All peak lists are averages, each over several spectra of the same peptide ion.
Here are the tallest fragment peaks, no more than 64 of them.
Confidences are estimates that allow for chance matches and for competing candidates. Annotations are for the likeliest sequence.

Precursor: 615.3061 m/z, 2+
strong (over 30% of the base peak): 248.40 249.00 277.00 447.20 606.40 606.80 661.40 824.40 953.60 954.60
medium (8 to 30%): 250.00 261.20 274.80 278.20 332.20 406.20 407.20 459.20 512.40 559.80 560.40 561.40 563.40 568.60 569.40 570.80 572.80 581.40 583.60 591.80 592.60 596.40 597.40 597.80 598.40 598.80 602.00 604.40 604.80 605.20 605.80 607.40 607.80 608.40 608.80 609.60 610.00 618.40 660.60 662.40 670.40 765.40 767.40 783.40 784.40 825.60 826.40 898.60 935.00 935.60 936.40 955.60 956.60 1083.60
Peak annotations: 261.20 y2 +NK; 332.20 y3 +A; 447.20 y4 +D; 560.40 y5 +L; 661.40 y6 +T; 824.40 y7 +Y; 953.60 y8 +E; 277.00 b2 +YL; 406.20 b3 +E; 569.40 b4 +Y; 670.40 b5 +T; 783.40 b6 +L; 898.60 b7 +D; 1083.60 b9 +AN; 765.40 b6-H2O; 249.00 a2; 606.40 precursor-H2O++; 561.40 y5 M+1; 662.40 y6 M+1; 825.60 y7 M+1; 954.60 y8 M+1
What it could be:
* YLEYTLDANK	0.99
Formula: C56H84N12O19
Explained intensity: 54%
Backbone bonds with an ion: 8 of 9

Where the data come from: The origin of the sample is Danio rerio. Acquired with CID fragmentation. Fragment tolerance: 0.5 m/z.